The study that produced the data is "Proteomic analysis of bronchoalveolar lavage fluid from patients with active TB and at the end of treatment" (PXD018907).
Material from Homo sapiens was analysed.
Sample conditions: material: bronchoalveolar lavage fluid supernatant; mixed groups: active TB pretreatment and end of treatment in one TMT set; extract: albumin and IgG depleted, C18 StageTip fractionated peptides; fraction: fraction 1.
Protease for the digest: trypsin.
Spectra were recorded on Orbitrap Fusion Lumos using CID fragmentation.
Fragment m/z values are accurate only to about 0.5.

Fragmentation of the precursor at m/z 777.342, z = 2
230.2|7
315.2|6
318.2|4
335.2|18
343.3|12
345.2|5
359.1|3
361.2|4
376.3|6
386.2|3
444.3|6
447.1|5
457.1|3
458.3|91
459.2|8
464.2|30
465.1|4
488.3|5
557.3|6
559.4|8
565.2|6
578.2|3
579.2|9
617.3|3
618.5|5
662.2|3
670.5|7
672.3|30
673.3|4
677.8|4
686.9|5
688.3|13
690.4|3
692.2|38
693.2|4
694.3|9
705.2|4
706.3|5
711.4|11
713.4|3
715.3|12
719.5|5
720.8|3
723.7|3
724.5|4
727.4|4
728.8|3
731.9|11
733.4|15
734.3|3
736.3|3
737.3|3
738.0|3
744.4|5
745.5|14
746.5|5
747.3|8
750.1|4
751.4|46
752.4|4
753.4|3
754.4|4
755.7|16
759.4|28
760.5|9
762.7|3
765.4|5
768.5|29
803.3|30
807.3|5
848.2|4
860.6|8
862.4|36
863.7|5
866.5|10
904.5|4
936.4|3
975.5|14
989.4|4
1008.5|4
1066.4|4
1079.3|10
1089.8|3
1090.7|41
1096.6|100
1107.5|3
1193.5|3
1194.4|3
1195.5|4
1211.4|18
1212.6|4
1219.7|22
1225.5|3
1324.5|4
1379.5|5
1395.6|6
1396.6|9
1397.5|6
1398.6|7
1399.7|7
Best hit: (+229.16)-LN(+0.98)C(+57.02)EDIDEC(+57.02)R
Reliability: secure
Monoisotopic mass: 1552.6700 Da
Matched intensity: 51%
Bonds covered: 9 of 9
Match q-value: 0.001
Source protein: EGF-containing fibulin-like extracellular matrix protein 1 (EFEMP1, Q12805)
Position in protein: 290-299
Organism: Homo sapiens
Measured neutral mass: 1552.669 Da
Peak annotations:
- a1, 315.2
- y2-NH3, 318.2
- y2, 335.2
- b1, 343.3
- y3-NH3, 447.1
- b2, 458.3
- b2 M+1, 459.2
- y3, 464.2
- y3 M+1, 465.1
- y4, 579.2
- b3, 618.5
- y5, 692.2
- y5 M+1, 693.2
- a4, 719.5
- b4, 747.3
- prec-H2O^2, 768.5
- y6, 807.3
- b5, 862.4
- y7, 936.4
- b6, 975.5
- y8-NH3, 1079.3
- b7, 1090.7
- y8, 1096.6
- y9-H2O, 1193.5
- y9-NH3, 1194.4
- y9, 1211.4
- b8, 1219.7
- b9, 1379.5